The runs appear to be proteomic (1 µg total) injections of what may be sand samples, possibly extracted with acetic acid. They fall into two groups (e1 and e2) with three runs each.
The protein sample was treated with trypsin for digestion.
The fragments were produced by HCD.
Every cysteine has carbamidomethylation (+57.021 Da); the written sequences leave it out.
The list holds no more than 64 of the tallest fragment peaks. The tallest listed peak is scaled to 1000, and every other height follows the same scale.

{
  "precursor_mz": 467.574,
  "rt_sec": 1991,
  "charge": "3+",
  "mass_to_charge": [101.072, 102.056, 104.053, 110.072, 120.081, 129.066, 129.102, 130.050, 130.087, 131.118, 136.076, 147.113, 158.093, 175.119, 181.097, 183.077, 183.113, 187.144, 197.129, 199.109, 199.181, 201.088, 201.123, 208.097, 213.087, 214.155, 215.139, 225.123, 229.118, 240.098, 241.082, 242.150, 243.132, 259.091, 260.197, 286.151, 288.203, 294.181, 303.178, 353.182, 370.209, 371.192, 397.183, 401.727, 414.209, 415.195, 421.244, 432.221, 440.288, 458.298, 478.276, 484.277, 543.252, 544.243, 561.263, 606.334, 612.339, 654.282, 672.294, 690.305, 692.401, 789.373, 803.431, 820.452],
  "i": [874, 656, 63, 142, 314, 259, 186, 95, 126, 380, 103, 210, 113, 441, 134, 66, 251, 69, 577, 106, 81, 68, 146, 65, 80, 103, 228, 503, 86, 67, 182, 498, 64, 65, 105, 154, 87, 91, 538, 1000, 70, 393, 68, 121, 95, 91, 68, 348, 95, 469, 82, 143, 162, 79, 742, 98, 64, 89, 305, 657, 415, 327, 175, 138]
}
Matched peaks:
mz,ion
101.07,immonium Q
102.06,a1
158.09,y1-NH3
175.12,y1
201.12,internal VE-CO
214.16,internal LQ-CO
215.14,a2
225.12,b2-H2O
229.12,internal VE
241.08,internal EE-H2O
242.15,internal LQ
243.13,b2
259.09,internal EE
286.15,y2-NH3
303.18,y2
353.18,b3-H2O
370.21,internal QLQ
371.19,b3
414.21,y3-H2O
415.20,y3-NH3
432.22,y3
484.28,b4
543.25,y4-H2O
561.26,y4
612.34,b5
672.29,y5-H2O
690.31,y5
789.37,y6
Peptide call: ELQLQVEEEQR (99%)
Mods: none
Formula: C58H97N17O23
Share of listed intensity explained: 62%
Cleavages seen: 9 of 10
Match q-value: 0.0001
Stretches of unproven order: E1-L2